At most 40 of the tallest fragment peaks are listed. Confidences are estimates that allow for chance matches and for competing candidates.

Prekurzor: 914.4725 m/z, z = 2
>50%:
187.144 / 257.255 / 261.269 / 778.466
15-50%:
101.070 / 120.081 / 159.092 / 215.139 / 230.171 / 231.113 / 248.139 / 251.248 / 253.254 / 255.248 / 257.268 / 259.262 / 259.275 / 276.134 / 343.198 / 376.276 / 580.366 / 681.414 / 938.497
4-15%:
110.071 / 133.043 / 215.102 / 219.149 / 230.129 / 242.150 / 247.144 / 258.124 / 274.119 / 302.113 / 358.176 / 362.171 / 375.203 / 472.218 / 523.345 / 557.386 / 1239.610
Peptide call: TIQFVDWC[+57.0215]PTGFK[+229.1629]
Probability: 99%
Modifications: carbamidomethylation on C8 and a TMT 6/10/11-plex tag on K13; Calculated mass: 1826.9228 Da; Explained intensity: 62%; Bonds covered: 9 of 12; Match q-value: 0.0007
Peak labels:
376.276 → y1
523.345 → y2
580.366 → y3
681.414 → y4
778.466 → y5
938.497 → y6
1239.610 → y8
215.139 → b2
343.198 → b3
187.144 → a2
215.102 → internal VD
219.149 → internal FV-CO
242.150 → internal IQ
247.144 → internal FV
248.139 → internal QF-CO
274.119 → internal DW-CO
276.134 → internal QF
302.113 → internal DW
362.171 → internal FVD
375.203 → internal QFV
101.070 → imm(Q)
120.081 → imm(F)
133.043 → imm(C(cam))
159.092 → imm(W)
230.171 → intact tag

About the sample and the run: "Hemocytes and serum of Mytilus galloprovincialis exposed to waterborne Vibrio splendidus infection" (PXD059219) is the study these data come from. organism=Mytilus galloprovincialis. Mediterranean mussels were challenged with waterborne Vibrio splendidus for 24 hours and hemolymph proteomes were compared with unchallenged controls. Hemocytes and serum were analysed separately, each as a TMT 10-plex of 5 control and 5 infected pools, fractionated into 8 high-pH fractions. Experimental condition: run type: fraction series; material: hemocytes; tmt mix: 5 control and 5 Vibrio splendidus infected pools; fraction: high pH fraction 6. Protein cleavage by trypsin. Measurements were performed with LTQ Orbitrap Elite as the instrument.